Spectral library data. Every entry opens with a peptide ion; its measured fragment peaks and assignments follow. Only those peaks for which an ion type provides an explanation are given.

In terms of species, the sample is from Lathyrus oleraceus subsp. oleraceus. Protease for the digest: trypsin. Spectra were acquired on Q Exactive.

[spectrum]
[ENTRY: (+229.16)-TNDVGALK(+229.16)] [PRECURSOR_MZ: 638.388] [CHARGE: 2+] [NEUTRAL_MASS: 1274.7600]
230.170   93 <intact tag>,
303.223   10 <a_1>,
331.217   11 <b_1>,
376.276   43 <y_1>,
417.266   4 <a_2>,
445.261   9 <b_2>,
489.359   20 <y_2>,
560.288   100 <b_3>,
560.394   9 <y_3>,
617.418   33 <y_4>,
631.361   3 <a_4>,
659.356   17 <b_4>,
716.380   24 <b_5>,
716.485   30 <y_5>,
759.420   16 <a_6>,
787.415   31 <b_6>,
831.513   4 <y_6>,
872.503   5 <a_7>,
900.501   12 <b_7>,
945.559   6 <y_7>,
1275.768   96 <precursor>
Est. probability: 0.99

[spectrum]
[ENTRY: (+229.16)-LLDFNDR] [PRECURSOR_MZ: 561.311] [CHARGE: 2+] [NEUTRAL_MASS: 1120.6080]
112.087   9 <immonium R-NH3>,
120.081   41 <immonium F>,
158.092   18 <y_1-NH3>,
175.119   75 <y_1>,
230.170   100 <intact tag>,
273.119   7 <y_2-NH3>,
315.259   19 <a_1>,
343.254   35 <b_1>,
387.161   7 <y_3-NH3>,
456.339   13 <b_2>,
551.258   53 <y_4>,
571.365   55 <b_3>,
666.287   8 <y_5>,
718.433   10 <b_4>,
779.367   7 <y_6>,
1121.617   22 <precursor>
Est. probability: 0.99

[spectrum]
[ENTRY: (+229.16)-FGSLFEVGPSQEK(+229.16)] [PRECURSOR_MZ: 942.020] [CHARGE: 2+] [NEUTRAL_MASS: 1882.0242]
120.081   5 <immonium F>,
230.170   100 <intact tag>,
349.243   10 <a_1>,
376.276   27 <y_1>,
377.238   13 <b_1>,
434.260   9 <b_2>,
493.297   8 <a_3>,
505.318   8 <y_2>,
521.292   34 <b_3>,
606.378   12 <a_4>,
633.376   7 <y_3>,
634.376   26 <b_4>,
753.450   9 <a_5>,
781.444   12 <b_5>,
817.460   8 <y_5>,
874.481   31 <y_6>,
882.490   11 <a_6>,
910.488   38 <b_6>,
973.552   7 <y_7>,
1009.558   12 <b_7>,
1066.576   7 <b_8>
Est. probability: 0.99

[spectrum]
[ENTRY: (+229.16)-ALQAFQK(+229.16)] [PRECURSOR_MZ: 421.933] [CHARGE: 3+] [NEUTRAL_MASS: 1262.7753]
120.081   100 <immonium F>,
230.170   37 <intact tag>,
273.212   13 <a_1>,
301.207   47 <b_1>,
376.275   47 <y_1>,
386.296   15 <a_2>,
414.291   61 <b_2>,
486.325   9 <y_2-H2O>,
487.307   34 <y_2-NH3>,
504.334   40 <y_2>,
514.355   18 <a_3>,
542.350   88 <b_3>,
585.392   9 <a_4>,
596.359   3 <b_4-NH3>,
613.387   25 <b_4>,
651.401   7 <y_3>,
722.439   2 <y_4>
Est. probability: 0.99